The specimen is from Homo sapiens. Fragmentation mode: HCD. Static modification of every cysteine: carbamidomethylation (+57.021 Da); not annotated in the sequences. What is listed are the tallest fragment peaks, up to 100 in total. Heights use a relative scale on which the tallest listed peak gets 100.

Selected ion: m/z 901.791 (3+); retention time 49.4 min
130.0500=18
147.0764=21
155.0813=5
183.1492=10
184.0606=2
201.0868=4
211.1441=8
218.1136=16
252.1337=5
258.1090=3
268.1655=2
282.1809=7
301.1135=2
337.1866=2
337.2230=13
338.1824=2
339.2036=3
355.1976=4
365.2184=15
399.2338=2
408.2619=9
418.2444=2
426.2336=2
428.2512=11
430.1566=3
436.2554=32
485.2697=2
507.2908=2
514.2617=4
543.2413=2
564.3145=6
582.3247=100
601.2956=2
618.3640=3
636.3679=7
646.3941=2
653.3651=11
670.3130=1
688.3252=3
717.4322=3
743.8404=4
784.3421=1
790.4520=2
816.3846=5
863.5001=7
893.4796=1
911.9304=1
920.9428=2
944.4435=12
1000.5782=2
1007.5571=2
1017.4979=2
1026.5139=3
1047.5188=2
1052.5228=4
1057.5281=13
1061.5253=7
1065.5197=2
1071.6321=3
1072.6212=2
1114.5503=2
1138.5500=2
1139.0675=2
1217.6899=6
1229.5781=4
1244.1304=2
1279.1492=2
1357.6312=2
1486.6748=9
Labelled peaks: y1 +Q at 147.0764, y2 +A at 218.1136, y4 +PL at 428.2512, y5 +G at 485.2697, y6 +P at 582.3247, y7 +A at 653.3651, y9 +PL at 863.5001, y11 +GS at 1007.5571, y13 +PL at 1217.6899, b3 +RLE at 399.2338, b4 +D at 514.2617, b5 +S at 601.2956, b6 +S at 688.3252, b7 +Q at 816.3846, b8 +Q at 944.4435, b9 +L at 1057.5281, b10 +G at 1114.5503, b11 +D at 1229.5781, b12 +Q at 1357.6312, b13 +E at 1486.6748, b13++ at 743.8404, b17++ at 920.9428, b20++ +PLA at 1061.5253, b25++ at 1279.1492, y1-NH3 at 130.0500, y2-NH3 at 201.0868, b6-H2O at 670.3130, b17-H2O++ at 911.9304, b19-NH3++ at 1017.4979, b20-H2O++ at 1052.5228, internal PG at 155.0813, internal PL-CO at 183.1492, internal PL at 211.1441, internal PGP at 252.1337, internal QE at 258.1090, internal PLG at 268.1655, internal PLA at 282.1809, internal GDQ at 301.1135, internal LAPG at 339.2036, internal PLGS at 355.1976, internal PGPL at 365.2184, internal GDQE at 430.1566, internal PLAPG at 436.2554
Potential peptides:
1. RLEDSSQQLGDQEPLGSPLAPGPLAQ (prob. 99%)
Modifications: none
Calculated mass: 2702.3511 Da
Intensity explained: 83%
Protein: FAD-dependent oxidoreductase domain-containing protein 2 (FOXRED2, Q8IWF2)
Residues: 650-675
Protein's organism: Homo sapiens
Neutral mass: 2702.351 Da
Order taken from the database: R1-E3, P14-L15, G16-S17, P18-L19, P23-L24